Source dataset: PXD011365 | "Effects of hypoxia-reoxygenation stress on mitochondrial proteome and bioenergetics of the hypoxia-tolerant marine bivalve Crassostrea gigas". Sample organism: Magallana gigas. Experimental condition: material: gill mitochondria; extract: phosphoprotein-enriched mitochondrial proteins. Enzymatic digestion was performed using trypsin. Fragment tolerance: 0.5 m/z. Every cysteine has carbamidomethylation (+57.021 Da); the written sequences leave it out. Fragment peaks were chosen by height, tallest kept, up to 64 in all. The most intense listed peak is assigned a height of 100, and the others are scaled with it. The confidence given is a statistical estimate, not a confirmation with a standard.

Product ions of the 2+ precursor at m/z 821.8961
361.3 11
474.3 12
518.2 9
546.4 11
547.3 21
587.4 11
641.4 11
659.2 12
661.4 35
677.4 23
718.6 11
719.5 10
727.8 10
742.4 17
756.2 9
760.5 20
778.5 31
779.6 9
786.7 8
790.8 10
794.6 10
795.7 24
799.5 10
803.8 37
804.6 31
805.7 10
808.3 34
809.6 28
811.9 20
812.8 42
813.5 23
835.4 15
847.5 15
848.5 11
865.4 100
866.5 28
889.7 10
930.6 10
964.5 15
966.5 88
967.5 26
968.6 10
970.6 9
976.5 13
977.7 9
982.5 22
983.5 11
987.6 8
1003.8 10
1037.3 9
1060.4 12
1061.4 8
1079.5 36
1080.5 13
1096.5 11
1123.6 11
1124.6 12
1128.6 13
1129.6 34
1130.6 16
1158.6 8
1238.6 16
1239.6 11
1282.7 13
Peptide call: STFDLLTGFNWGER
How sure: 0.99
Modified residues: none
Chemical formula: C75H107N19O23
Precursor error: -0.7 ppm
Cleavages seen: 7 of 13
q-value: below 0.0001
Observed mass: 1641.778 Da
Stretches of unproven order: S1-L5, G12-R14
Identified fragments: 361.3: y3, 547.3: y4, 661.4: y5, 677.4: b6, 760.5: b7-H2O, 778.5: b7 or y13++, 808.3: y6, 812.8: p-H2O++, 835.4: b8, 865.4: y7, 866.5: y7 isotope, 964.5: b9-H2O, 966.5: y8, 967.5: y8 isotope, 982.5: b9, 983.5: b9 isotope, 1079.5: y9, 1080.5: y9 isotope, 1096.5: b10, 1282.7: b11